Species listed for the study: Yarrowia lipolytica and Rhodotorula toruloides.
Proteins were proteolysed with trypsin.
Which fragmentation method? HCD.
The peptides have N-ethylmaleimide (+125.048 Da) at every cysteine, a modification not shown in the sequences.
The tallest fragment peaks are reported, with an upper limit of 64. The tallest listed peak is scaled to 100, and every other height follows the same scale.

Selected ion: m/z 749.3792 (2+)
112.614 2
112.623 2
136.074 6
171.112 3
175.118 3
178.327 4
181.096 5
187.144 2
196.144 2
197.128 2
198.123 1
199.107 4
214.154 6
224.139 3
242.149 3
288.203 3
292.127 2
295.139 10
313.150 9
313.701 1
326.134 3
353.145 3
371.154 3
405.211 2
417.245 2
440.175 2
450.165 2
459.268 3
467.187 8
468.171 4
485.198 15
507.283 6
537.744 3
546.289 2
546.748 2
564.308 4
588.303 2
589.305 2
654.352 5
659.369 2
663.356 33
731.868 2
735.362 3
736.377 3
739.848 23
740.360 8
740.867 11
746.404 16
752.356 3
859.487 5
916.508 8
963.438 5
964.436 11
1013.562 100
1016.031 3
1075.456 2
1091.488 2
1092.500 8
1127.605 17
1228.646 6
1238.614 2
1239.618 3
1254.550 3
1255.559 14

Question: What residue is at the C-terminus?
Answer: That is arginine (R).

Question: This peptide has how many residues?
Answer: Its length is 14 residues.

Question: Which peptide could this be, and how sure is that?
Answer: GDPTNPGISLEELR (almost certain)

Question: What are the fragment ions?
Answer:
- y1, 175.12
- y2, 288.20
- y3, 417.25
- y4, 546.29
- y5, 659.37
- y6, 746.40
- y7, 859.49
- y8, 916.51
- y9, 1013.56
- y9++, 507.28
- y10, 1127.61
- y10++, 564.31
- y11, 1228.65
- y12++, 663.36
- b4, 371.15
- b5, 485.20
- b8, 752.36
- y12-H2O++, 654.35
- b4-H2O, 353.15
- b5-H2O, 467.19
- b5-NH3, 468.17
- precursor-NH3++, 740.87
- internal GI, 171.11
- internal PT-H2O, 181.10
- internal PT, 199.11
- internal PTN-H2O, 295.14
- internal PTN, 313.15
Likely also present: QLYQCFEANVR (2+), giving b2 242.15, b3 405.21, y4 459.27, y7 963.44, y8 1091.49, y9 1254.55